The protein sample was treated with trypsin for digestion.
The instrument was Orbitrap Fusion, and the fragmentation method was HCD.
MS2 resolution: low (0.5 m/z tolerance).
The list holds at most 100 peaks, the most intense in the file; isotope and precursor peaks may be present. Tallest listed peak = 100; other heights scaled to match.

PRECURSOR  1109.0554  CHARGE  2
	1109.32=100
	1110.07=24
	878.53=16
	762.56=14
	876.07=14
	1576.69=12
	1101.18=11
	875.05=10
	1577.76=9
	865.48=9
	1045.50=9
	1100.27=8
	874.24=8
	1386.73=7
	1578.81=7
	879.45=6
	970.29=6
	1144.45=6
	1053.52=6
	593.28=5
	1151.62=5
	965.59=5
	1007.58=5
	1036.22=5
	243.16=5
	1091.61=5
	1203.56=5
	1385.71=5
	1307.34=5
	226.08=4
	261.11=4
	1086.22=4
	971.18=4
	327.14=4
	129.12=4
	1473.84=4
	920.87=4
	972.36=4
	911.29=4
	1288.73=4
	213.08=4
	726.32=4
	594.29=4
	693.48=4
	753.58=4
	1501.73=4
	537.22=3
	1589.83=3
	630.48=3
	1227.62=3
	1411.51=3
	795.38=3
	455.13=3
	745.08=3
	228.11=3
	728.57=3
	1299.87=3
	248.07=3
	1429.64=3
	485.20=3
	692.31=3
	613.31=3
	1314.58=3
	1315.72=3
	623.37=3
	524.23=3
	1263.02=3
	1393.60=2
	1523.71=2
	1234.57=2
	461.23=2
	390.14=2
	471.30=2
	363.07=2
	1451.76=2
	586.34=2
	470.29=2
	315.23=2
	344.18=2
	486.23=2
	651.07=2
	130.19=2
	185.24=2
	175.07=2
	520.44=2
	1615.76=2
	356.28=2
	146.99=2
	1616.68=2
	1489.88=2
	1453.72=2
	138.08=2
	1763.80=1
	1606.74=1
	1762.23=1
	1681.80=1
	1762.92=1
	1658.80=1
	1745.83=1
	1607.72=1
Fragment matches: 146.99 is y1 +K, 261.11 is y3 +GG, 390.14 is y4 +E, 537.22 is y5 +F, 651.07 is y6 +N, 1045.50 is y9 +TRH, 1144.45 is y10 +V, 1314.58 is y12 +GI, 1385.71 is y13 +A, 693.48 is y13 2+, 1615.76 is y15 +DD, 1762.92 is y16 +F, 213.08 is b2 +VL, 327.14 is b3 +N, 455.13 is b4 +Q, 1429.64 is b13, 1007.58 is b18 2+, 1036.22 is b19 2+ +G, 129.12 is y1-H2O, 243.16 is y3-H2O, 1745.83 is y16-NH3, 185.24 is a2, 1100.27 is precursor-H2O 2+, 1315.72 is y12 M+1, 1616.68 is y15 M+1
Peptide matches:
1. VLNQFDDAGIVTRHNFEGGK (confident, 99%)
Modified residues: none | Formula: C97H149N29O31 | Theoretical neutral mass: 2216.0974 Da | Share of listed intensity explained: 18% | Cleavages seen: 15 of 19 | Stretches of unproven order: V1-L2, G9-I10, T12-R13